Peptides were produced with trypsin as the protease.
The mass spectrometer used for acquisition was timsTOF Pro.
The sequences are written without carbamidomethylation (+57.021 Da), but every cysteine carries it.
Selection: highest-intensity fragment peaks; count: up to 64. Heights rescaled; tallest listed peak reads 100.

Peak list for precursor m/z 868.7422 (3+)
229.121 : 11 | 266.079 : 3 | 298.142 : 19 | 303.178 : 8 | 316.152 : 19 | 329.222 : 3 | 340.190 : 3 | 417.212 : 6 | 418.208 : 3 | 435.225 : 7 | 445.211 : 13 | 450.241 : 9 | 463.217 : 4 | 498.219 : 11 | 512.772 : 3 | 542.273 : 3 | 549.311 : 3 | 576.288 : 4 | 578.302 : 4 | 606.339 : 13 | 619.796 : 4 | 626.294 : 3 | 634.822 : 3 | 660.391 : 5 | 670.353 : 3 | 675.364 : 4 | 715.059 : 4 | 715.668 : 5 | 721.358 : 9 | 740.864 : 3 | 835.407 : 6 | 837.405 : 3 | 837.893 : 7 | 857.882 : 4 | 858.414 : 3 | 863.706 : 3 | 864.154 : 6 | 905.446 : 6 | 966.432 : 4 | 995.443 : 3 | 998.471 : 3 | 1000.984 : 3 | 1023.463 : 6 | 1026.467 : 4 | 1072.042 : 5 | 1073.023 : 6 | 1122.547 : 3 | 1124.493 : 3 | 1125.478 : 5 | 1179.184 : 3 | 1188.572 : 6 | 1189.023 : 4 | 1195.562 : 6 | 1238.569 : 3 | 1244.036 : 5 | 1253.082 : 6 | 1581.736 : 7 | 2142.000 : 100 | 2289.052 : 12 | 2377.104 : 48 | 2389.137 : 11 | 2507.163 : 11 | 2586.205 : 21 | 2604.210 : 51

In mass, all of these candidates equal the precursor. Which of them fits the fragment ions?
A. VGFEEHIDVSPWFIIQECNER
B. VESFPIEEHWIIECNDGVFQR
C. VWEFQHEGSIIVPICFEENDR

Answer: B, VESFPIEEHWIIECNDGVFQR. Matched ions (b and y): 2 for A, 20 for B and 1 for C.

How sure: 99%
Peak annotations: y17 at 2142.000; prec at 2604.210; b3-H2O at 298.142; b3 at 316.152; b4-H2O at 445.211; y5 at 606.339; y18 at 2289.052; b2 at 229.121; y8^2 at 498.219; y3 at 450.241; y6 at 721.358; y2 at 303.178; a4 at 435.225; y7 at 835.407; y20^2 at 1253.082; y19^2 at 1188.572; b4 at 463.217; y15^2 at 966.432; int(PIE) at 340.190; y7^2 at 418.208; y4 at 549.311; y13^2 at 837.405; y9 at 1124.493; y8 at 995.443; b12^2 at 740.864